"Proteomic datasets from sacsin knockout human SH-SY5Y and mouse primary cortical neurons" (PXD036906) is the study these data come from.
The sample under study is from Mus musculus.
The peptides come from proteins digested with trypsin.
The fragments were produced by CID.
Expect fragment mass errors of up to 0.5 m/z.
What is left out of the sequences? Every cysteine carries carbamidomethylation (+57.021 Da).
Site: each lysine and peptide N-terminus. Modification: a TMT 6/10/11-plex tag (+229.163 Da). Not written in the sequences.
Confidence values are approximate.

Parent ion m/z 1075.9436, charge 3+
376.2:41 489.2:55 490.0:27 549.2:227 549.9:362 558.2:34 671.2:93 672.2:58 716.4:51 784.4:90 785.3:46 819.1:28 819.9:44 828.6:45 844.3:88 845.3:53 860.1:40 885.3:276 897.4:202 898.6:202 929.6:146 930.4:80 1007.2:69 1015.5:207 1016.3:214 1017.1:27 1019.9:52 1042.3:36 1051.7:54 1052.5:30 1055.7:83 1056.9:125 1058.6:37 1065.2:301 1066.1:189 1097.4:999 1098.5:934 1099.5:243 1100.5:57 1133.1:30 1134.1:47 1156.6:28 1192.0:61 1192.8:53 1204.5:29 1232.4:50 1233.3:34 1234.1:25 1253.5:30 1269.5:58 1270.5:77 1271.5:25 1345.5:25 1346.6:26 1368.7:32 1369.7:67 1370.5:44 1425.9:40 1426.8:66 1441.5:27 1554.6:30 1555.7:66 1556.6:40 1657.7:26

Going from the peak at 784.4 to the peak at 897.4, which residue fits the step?
Observed 113.0, residue mass 113.1, matched to leucine or isoleucine (L/I).

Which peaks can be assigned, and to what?
376.2 [y1], 489.2 [y2], 716.4 [y4], 844.3 [y5], 1097.4 [y8], 549.2 [y8^2+], 1253.5 [y10], 1368.7 [y11], 558.2 [b3], 671.2 [b4], 784.4 [b5], 897.4 [b6], 1156.6 [b9], 1441.5 [b12], 1554.6 [b13], 828.6 [b14^2+], 929.6 [b16^2+], 1015.5 [b18^2+], 1065.2 [b19^2+], 1055.7 [b19-H2O^2+], 1133.1 [b21-H2O^2+], 885.3 [b15-H2O^2+ or b15-NH3^2+], 785.3 [b5 M+1], 845.3 [y5 M+1]

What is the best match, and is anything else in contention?
1. TNIILLGDSIGDLTMADGVPGVQNILK - 99%

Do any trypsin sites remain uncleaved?
Missed cleavages: none.

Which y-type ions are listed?
y1, y2, y4, y5, y8, y10 and y11.